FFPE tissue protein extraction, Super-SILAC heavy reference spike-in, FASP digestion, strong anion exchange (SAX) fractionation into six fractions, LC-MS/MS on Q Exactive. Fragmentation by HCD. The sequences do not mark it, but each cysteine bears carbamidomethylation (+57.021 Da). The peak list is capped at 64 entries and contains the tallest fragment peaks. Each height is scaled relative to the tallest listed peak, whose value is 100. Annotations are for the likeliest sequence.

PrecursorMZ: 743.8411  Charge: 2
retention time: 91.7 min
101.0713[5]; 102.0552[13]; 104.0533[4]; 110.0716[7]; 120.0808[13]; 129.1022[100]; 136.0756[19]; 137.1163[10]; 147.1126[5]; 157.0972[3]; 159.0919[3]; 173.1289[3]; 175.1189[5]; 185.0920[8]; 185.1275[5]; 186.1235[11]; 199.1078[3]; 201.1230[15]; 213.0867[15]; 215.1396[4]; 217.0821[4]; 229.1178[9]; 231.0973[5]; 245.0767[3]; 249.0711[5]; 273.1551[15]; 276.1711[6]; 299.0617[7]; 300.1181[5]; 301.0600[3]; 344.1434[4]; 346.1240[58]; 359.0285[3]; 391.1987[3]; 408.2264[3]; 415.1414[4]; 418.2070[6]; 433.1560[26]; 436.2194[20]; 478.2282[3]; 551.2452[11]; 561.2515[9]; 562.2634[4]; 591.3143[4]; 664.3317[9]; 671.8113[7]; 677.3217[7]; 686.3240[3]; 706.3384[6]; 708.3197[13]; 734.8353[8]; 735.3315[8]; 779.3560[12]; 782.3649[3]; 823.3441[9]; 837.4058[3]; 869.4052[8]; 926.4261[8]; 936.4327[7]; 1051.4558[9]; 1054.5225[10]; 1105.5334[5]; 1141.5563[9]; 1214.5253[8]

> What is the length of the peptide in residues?
It has 13 residues.

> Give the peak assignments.
immonium F (120.0808), immonium Y (136.0756), internal-SP-CO (157.0972), internal-SP (185.0920), internal-GK (186.1235), internal-DL-CO (201.1230), internal-PD (213.0867), internal-DL (229.1178), y2 (249.0711), b3 (273.1551), internal-FK (276.1711), internal-SPD (300.1181), internal-DLD (344.1434), y3 (346.1240), internal-DFK (391.1987), a4 (408.2264), y4-H2O (415.1414), b4-H2O (418.2070), y4 (433.1560), b4 (436.2194), internal-DFKS (478.2282), b5 (551.2452), y5 (561.2515), b6 (664.3317), y11++ (671.8113), b12++ (677.3217), y6 (708.3197), prec-H2O++ (734.8353), prec-NH3++ (735.3315), b7 (779.3560), y7 (823.3441), b8 (926.4261), y8 (936.4327), y9 (1051.4558), b9 (1054.5225), b10 (1141.5563), y10 (1214.5253)

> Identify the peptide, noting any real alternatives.
SGKYDLDFKSPDD
Probability: 99%